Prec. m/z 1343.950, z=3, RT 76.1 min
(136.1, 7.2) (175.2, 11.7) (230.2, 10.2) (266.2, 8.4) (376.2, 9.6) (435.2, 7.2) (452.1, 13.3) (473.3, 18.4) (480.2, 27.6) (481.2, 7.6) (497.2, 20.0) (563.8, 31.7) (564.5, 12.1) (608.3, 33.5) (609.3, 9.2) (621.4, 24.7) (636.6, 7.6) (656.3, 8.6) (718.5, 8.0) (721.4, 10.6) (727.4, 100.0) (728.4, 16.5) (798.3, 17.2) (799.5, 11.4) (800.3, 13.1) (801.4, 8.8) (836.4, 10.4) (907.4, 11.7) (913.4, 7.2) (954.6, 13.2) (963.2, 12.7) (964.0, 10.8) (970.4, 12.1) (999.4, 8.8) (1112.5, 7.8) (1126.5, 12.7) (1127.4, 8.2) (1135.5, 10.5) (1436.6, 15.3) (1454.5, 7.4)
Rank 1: DNLHQIDAVEGPAAFLDILAPPYDPDDGRDC(cam)HYYR with an M+1 precursor
Confidence in the match: less likely
Other possibilities: DNLHQIDAVEGPAAFLDILAPPYDPDDGR(cit)DC(cam)HYYR [less likely]
A deamidated peptide is hard to tell from a heavier isotope of the unmodified one.
Observed mass: 4028.828 Da (M+1 peak)
Ions assigned for the leading candidate:
y1 175.2
y5 798.3
y6 913.4
y8 1126.5
y8(2+) 563.8
y9(2+) 621.4
y11(2+) 727.4
y16(2+) 999.4
b2 230.2
b4 480.2
b5 608.3
b6 721.4
b7 836.4
b8 907.4
b10 1135.5
y11-17 1436.6
a4 452.1
Imm-Y 136.1
b4 isotope 481.2
b5 isotope 609.3
y5 isotope 799.5
y8 isotope 1127.4

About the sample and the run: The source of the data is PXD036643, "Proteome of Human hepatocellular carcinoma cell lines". The material is from Homo sapiens. The sample: run type: fraction series; strain: HCCLM3; material: cultured cells; health: hepatocellular carcinoma; medium: DMEM with 10% fetal bovine serum; extract: whole-cell lysate tryptic peptides, high-pH reversed-phase fractionated; fraction: 5. Digest: trypsin. Acquired on Q Exactive HF with HCD. MS2 resolution: low (0.5 m/z tolerance).